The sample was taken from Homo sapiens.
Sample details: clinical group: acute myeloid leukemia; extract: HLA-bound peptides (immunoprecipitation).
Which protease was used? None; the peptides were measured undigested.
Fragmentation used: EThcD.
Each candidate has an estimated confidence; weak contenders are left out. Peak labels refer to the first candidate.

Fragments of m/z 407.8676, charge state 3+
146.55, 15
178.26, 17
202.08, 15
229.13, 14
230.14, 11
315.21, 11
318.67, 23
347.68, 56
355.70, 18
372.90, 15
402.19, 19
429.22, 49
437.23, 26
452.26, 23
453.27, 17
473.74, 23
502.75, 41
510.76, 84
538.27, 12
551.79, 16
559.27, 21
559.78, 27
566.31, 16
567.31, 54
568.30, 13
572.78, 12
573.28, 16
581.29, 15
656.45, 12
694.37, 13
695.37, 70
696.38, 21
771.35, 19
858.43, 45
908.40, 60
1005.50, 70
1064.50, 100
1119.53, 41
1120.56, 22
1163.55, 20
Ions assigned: 202.08 = b2, 315.21 = z2, 347.68 = z5^2+, 355.70 = y5^2+, 402.19 = prec-17^3+, 429.22 = z6^2+, 437.23 = y6^2+, 452.26 = z3, 453.27 = z3+1, 502.75 = z7^2+, 510.76 = y7^2+, 559.27 = y8-17^2+, 559.78 = z8^2+, 566.31 = z4, 567.31 = z4+1, 694.37 = z5, 771.35 = c6, 858.43 = z6+1, 908.40 = c7, 1005.50 = z7+1, 1064.50 = c8
Potential peptides: {"SNFYQNHRR": "confident"}
PTMs: none
Molecular formula: C52H76N20O15
Monoisotopic mass: 1220.5799 Da
Share of listed intensity explained: 67%
Cleavages seen: 8 of 8
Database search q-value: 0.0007
Protein: Cell cycle control protein 50A (TMEM30A, Q9NV96)
Protein's organism: Homo sapiens